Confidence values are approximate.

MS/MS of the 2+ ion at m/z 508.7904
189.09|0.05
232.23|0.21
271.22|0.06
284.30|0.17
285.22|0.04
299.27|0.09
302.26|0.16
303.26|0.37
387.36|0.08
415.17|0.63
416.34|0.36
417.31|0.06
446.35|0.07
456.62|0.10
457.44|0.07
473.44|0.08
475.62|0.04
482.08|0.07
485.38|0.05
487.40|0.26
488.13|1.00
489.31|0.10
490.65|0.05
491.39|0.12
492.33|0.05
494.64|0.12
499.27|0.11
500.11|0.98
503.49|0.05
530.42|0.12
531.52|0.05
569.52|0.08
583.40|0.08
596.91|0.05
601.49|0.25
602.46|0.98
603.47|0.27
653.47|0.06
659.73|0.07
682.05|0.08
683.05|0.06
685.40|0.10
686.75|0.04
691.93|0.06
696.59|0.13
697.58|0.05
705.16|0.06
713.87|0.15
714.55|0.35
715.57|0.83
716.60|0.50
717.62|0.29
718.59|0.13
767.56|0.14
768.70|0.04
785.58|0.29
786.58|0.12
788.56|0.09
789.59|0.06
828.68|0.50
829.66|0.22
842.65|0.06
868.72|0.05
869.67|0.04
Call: STLLDALAGR (0.99)
Modifications: none
Molecular formula: C43H77N13O15
Monoisotopic mass: 1015.5662 Da
Error: +0.0 ppm
Bonds covered: 8 of 9
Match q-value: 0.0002
Precursor neutral mass: 1015.566 Da
Annotation: 602.46 is y6+; 500.11 is parent-H2O++; 715.57 is y7+; 415.17 is y8++; 716.60 is y7+ isotope; 828.68 is y8+; 303.26 is y3+; 714.55 is b7+; 785.58 is b8+; 603.47 is y6+ isotope; 487.40 is y5+; 601.49 is b6+; 829.66 is y8+ isotope; 232.23 is y2+; 284.30 is b3-H2O+; 302.26 is b3+; 767.56 is b8-H2O+; 696.59 is b7-H2O+; 530.42 is b5+; 786.58 is b8+ isotope; 583.40 is b6-H2O+; 387.36 is a4+; 842.65 is b9+; 531.52 is b5+ isotope; 189.09 is b2+; 768.70 is b8-H2O+ isotope

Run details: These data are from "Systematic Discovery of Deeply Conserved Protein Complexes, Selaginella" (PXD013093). Source organism: Selaginella moellendorffii. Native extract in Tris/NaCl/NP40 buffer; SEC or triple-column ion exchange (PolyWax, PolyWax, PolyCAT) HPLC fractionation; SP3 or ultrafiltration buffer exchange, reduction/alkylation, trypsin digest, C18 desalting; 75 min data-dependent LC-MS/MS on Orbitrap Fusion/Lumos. Recorded for this sample: run type: fraction series; material: green tissue; extract: native protein extract, size exclusion chromatography; fraction: SEC fraction 06. Protease: trypsin. Spectra were acquired on Orbitrap Fusion Lumos. Fragment m/z values are accurate only to about 0.5.